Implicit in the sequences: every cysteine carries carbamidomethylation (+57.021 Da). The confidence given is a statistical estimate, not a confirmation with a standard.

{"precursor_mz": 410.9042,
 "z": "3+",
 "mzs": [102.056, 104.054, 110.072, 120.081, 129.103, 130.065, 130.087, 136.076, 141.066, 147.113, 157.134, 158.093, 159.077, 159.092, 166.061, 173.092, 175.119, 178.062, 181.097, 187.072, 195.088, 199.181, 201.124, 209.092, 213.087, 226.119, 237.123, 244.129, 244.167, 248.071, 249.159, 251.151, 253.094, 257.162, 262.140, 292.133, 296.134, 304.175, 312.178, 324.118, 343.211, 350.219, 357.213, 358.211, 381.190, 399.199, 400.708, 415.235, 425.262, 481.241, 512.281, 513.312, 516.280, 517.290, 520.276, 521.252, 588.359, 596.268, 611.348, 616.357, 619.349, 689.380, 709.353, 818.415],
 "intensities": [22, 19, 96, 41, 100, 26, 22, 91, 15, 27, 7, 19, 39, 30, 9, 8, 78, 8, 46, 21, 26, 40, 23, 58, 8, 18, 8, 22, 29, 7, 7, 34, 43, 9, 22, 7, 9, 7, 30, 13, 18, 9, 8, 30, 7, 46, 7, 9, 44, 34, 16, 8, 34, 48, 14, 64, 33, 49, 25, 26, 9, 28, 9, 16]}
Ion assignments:
147.113,y1 +K
358.211,y4 +PGG
415.235,y5 +G
516.280,y6 +T
304.175,b2 +RF
517.290,b4 +VN
616.357,b5 +V
129.103,y1-H2O
130.087,y1-NH3
244.129,y3-NH3
120.081,Imm-F
ID: RFVNVVTGPGGK (firm, 98%)
Modified residues: none | Chemical formula: C55H91N17O15 | Monoisotopic mass: 1229.6881 Da | Share of listed intensity explained: 21% | Bond coverage: 7 of 11 | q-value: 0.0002 | From protein: 40S ribosomal protein S30 (NCU06048, V5IMG5) | Location: 43-54 | Species: Neurospora crassa | Measured neutral mass: 1229.691 Da | Stretches of unproven order: R1-F2, V3-N4, P9-G11
Probable co-eluting peptide: KDLYVVIHDK/3 at m/z 410.57, with y2 262.140, b3 357.213, y3 399.199, y4 512.281, b4 520.276, b5 619.349

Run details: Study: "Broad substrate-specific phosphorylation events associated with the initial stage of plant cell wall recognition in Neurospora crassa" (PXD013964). The sample originates from Neurospora crassa. Sample details: strain: FGSC 2489; genotype: wild type; medium: Vogel's salts, pre-grown on 2% sucrose; treatment: cellobiose; dose: 0.5%; time: 2 minute. Proteolysis was carried out with trypsin. MS used: Q Exactive.